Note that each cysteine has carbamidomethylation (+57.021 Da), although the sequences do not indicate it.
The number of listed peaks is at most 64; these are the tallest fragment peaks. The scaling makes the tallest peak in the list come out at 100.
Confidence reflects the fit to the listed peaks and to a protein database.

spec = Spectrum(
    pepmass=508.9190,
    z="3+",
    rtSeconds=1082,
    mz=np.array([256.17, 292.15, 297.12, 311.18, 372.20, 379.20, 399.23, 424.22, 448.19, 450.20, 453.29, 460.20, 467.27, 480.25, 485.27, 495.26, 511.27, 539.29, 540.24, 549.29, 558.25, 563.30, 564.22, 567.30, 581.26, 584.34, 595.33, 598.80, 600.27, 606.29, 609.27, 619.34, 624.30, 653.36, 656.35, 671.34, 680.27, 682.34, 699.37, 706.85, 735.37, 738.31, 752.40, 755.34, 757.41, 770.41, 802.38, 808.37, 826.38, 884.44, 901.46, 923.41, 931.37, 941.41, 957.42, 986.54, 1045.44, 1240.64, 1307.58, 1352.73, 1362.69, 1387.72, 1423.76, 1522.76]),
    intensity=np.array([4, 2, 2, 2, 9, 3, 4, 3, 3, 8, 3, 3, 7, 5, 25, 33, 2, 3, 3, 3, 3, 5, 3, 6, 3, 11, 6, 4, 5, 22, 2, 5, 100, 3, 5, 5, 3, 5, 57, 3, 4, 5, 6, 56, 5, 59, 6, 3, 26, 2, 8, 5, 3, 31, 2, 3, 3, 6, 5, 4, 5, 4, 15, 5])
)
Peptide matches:
1. NKELVDAMEANYK [99%]
Modified residues: none; Bonds covered: 7 of 12; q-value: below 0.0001; Measured neutral mass: 1523.735 Da; Order not shown by the fragments: N1-L4, N11-K13
Matched peaks:
424.22  y3
485.27  b4
495.26  y4
584.34  b5
606.29  y5-H2O
624.30  y5
682.34  b6-NH3
699.37  b6
738.31  y6-NH3
752.40  b7-H2O
755.34  y6
770.41  b7
808.37  y7-H2O
826.38  y7
901.46  b8
923.41  y8-H2O
941.41  y8

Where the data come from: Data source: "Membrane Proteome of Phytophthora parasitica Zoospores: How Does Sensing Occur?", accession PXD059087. The sample derives from Phytophthora nicotianae. Flagella and cell bodies separated, membrane proteins enriched (Mem-PER kit), SDS-PAGE gel bands trypsin-digested, C18 desalted; nanoElute C18 Aurora column, timsTOF Pro, positive DDA-PASEF, PEAKS label-free quantification. Sample conditions: material: zoospore flagella membrane fraction; time: zoospore stage; medium: V8 liquid medium, then 2% water agar for 7 days, zoospores released in water; extract: membrane-enriched (Mem-PER), SDS-PAGE gel band in-gel tryptic digest. The peptides come from proteins digested with trypsin. Data were collected on timsTOF Pro.